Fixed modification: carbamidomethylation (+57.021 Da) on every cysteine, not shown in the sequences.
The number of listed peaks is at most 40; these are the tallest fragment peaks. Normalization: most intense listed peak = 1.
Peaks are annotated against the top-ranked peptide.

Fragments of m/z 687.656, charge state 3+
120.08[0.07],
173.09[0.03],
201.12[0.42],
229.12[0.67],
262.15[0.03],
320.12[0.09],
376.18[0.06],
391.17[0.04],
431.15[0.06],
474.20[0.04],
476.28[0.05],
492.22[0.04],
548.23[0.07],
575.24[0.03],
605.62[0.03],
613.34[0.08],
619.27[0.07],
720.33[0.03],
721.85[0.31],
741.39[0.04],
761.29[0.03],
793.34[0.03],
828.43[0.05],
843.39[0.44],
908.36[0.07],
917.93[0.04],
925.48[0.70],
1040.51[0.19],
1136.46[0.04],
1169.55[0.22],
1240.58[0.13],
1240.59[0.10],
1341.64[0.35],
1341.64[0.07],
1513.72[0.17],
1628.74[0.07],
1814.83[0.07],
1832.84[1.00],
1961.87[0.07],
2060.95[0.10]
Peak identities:
* 262.15 = y2
* 476.28 = y4
* 613.34 = y5
* 741.39 = y7
* 828.43 = y8
* 925.48 = y9
* 1040.51 = y10
* 1169.55 = y11
* 1240.59 = y12
* 1341.64 = y13
* 721.85 = y14++
* 1513.72 = y15
* 1628.74 = y16
* 843.39 = y17++
* 1832.84 = y18
* 1961.87 = y19
* 229.12 = b2
* 376.18 = b3
* 548.23 = b5
* 619.27 = b6
* 720.33 = b7
* 1136.46 = b11
* 793.34 = b16++
* 1814.83 = y18-H2O
* 201.12 = a2
* 2060.95 = p
* 173.09 = int. AT
* 320.12 = int. FGD
* 120.08 = immonium F
Match: VEFGDATTAEDPSGAHTISR, 99%
Modified residues: none
Chemical formula: C86H133N25O34
Backbone bonds with an ion: 16 of 19
From protein: Pyrophosphate--fructose 6-phosphate 1-phosphotransferase subunit alpha (PFP-ALPHA, A0A2R6R3S0)
Species: Actinidia chinensis
Observed mass: 2059.946 Da

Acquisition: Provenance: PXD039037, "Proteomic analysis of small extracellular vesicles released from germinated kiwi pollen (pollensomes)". Species: Actinidia chinensis. Experimental condition: material: extracellular vesicles from pollen; treatment: germinated pollen; medium: germination medium (10% sucrose, boric acid, calcium nitrate). Peptides were generated by digestion with trypsin. Measured on TripleTOF 6600.